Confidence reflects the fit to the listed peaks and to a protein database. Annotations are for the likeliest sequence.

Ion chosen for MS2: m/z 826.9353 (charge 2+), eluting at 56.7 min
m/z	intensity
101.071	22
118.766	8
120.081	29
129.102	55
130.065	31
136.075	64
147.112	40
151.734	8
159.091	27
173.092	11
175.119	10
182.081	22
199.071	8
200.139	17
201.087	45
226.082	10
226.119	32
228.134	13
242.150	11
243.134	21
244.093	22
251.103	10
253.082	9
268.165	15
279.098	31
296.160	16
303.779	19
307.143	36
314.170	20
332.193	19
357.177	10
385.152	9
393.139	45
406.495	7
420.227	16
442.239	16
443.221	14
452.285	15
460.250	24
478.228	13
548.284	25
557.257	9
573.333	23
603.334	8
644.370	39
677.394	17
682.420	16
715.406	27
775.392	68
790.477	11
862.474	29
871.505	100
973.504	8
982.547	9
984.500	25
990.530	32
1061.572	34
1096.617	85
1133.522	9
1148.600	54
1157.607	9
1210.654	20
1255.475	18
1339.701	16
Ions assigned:
- y1, 147.112
- y2, 307.143
- y3, 420.227
- y4, 548.284
- y7, 871.505
- y9, 1096.617
- y10, 1210.654
- y11, 1339.701
- b2, 201.087
- b3, 314.170
- b5, 557.257
- y1-H2O, 129.102
- b3-H2O, 296.160
- a2, 173.092
- int. LEN, 357.177
- int. QPLL, 452.285
- int. PQPLLQ, 677.394
- imm Q, 101.071
Top hit: EALENPQPLLQLC[Carbamidomethyl]K [0.99]
PTMs: carbamidomethylation on C13
Explained intensity: 36%
Cleavages seen: 9 of 13
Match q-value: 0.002
Measured neutral mass: 1651.856 Da
Peptide ends: one end was not made by the enzyme
Order not fixed by the main ion series: E1-A2, P6-Q7, P8-L10

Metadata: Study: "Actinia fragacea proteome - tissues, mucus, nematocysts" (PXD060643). The origin of the sample is Actinia fragacea. Sample conditions: material: nematocysts; extract: SDT buffer protein extract, trypsin digest. Proteins were subjected to digestion with trypsin. The mass spectrometer used for acquisition was Q Exactive HF.